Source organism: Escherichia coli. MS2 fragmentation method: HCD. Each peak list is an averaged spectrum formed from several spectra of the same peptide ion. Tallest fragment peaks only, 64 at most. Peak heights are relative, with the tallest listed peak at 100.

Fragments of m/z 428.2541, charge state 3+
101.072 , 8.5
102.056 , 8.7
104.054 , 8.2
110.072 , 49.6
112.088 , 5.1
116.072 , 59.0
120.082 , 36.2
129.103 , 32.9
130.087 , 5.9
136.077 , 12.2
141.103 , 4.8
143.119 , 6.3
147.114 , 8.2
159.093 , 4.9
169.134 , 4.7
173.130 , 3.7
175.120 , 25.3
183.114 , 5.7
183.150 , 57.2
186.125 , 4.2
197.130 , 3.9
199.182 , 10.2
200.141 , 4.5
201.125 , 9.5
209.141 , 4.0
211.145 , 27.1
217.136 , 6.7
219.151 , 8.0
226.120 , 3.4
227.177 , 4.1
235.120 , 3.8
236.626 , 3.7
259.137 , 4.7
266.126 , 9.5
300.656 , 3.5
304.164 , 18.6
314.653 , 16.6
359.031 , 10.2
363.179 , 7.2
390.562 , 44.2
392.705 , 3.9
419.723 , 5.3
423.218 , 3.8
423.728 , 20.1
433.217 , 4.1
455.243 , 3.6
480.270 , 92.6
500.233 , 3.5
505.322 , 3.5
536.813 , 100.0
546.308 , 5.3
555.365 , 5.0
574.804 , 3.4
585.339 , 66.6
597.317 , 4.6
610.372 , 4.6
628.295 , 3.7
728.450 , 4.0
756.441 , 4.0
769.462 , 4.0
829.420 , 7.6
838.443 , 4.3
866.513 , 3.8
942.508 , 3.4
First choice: LPLLSAVREER
Assignment confidence: near certain
Lower-ranked matches: none close
Mods: none
Cleavages seen: 6 of 10
Taxon: Escherichia coli
Residues whose order the peaks leave open: S5-E9
Interpreted peaks:
- 102.056: imm(E)
- 112.088: imm(R-NH3)
- 173.130: int(LS-CO)
- 175.120: y1
- 183.114: int(LS-H2O)
- 183.150: a2
- 199.182: int(LL-CO)
- 201.125: int(LS)
- 211.145: b2
- 227.177: int(LL)
- 304.164: y2
- 390.562: y10³⁺
- 423.728: y7²⁺
- 480.270: y8²⁺
- 536.813: y9²⁺
- 546.308: b10-NH3²⁺
- 585.339: y10²⁺
- 829.420: y7-NH3
- 942.508: y8-NH3